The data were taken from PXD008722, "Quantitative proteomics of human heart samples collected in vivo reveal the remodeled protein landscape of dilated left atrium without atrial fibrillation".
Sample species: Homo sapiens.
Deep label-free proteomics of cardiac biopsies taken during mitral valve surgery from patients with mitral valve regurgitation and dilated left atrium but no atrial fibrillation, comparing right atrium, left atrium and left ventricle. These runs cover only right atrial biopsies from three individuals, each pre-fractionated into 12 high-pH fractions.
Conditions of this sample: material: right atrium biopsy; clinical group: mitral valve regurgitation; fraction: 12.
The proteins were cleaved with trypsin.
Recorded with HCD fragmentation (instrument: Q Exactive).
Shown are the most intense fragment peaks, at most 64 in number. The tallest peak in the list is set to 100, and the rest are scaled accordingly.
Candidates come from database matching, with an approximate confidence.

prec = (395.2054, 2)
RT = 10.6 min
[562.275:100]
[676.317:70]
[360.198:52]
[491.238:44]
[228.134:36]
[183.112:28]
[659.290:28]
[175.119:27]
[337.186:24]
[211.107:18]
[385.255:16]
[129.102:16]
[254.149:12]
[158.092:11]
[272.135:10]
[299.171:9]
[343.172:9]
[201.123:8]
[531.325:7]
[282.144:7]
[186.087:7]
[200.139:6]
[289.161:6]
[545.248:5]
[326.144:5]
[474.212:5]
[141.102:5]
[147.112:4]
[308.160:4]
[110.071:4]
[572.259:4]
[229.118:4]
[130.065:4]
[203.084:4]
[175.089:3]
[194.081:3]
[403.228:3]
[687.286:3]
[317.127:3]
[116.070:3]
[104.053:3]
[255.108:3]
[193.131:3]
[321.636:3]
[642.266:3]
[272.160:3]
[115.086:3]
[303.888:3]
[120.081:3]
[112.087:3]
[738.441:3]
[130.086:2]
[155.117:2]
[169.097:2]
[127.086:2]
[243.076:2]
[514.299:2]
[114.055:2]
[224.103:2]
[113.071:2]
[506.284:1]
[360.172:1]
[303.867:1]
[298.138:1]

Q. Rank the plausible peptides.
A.
1. LNAMANR, probability 99%

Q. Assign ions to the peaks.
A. y1 (175.119) | y2 (289.161) | y3 (360.198) | y4 (491.238) | y5 (562.275) | y6 (676.317) | b2 (228.134) | b3 (299.171) | y1-NH3 (158.092) | y2-NH3 (272.135) | y3-NH3 (343.172) | y4-NH3 (474.212) | y5-NH3 (545.248) | y6-NH3 (659.290) | b2-NH3 (211.107) | b3-NH3 (282.144) | a2 (200.139) | int. AM-CO (175.089) | int. NA (186.087) | int. AM (203.084) | int. NAM (317.127) | imm. M (104.053) | imm. R-NH3 (112.087)

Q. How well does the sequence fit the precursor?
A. A theoretical m/z of 395.2054 puts the error at -0.1 ppm.

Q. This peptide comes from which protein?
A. Phosphatidylinositol-3,5-bisphosphate 3-phosphatase MTMR8 (MTMR8, Q96EF0), residues 245 to 251; number of other genes with the same peptide: 2.

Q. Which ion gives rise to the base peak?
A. The peak at m/z 562.275 is assigned to y5, which represents the last 5 residues (AMANR), charge 1+.